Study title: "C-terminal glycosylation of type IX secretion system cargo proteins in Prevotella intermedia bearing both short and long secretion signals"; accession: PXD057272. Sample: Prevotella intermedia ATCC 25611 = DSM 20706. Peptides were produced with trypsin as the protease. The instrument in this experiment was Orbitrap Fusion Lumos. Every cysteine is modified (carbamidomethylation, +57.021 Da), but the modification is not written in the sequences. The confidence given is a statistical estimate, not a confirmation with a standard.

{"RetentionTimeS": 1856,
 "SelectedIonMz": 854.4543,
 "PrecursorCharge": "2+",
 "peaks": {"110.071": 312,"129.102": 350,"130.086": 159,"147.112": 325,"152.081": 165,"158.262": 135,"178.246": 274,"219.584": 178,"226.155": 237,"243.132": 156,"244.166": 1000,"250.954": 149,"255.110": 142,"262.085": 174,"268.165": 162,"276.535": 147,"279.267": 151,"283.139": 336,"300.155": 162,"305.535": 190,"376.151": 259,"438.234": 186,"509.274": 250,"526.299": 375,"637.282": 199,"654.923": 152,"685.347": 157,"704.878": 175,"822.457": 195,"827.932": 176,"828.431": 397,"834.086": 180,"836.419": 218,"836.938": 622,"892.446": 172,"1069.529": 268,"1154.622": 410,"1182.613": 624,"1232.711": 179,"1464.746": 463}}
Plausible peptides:
  LADADAERINIPANPK - probable, 90%
Formula: C73H122N22O25 | Calculated monoisotopic mass: 1706.8951 Da | Precursor error: -0.6 ppm | Bonds covered: 5 of 15 | Observed mass: 1706.894 Da | Order not fixed by the main ion series: L1-D3, A4-N10, P12-N14
Peak assignments:
m/z 244.166: y2
m/z 1182.613: b11
m/z 1464.746: b14
m/z 1154.622: a11
m/z 526.299: y5
m/z 129.102: y1-H2O
m/z 283.139: int. PAN
m/z 147.112: y1
m/z 1069.529: b10
m/z 509.274: y5-NH3
m/z 226.155: y2-H2O
m/z 704.878: y13++
m/z 300.155: b3
m/z 130.086: y1-NH3